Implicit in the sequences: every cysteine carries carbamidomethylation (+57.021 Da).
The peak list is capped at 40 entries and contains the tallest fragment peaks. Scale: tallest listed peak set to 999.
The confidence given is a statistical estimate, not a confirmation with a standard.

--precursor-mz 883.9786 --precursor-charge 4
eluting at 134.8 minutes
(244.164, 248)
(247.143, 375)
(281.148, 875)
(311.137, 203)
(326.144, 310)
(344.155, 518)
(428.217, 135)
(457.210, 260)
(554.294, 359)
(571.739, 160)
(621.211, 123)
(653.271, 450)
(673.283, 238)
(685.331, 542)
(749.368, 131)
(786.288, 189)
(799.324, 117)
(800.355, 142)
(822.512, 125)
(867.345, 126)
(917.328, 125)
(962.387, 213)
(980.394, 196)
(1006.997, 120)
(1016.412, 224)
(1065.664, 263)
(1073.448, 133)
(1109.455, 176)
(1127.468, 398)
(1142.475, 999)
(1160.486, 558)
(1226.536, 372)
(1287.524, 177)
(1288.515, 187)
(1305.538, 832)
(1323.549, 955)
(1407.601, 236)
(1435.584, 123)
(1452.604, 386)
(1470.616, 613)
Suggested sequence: GGNLRDKLDGNELDLSLSDLNEVPVKELAALPK (tentative, 60%); else another sequence or form (tentative, 40%)
Neutral mass: 3531.885 Da
Ions assigned: 244.16 (y2) | 1065.66 (y10) | 749.37 (b14(2+)) | 1007.00 (b19(2+))

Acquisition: Organisms in this study: Homo sapiens and Mus musculus. Protease: trypsin. Instrument of acquisition: Q Exactive.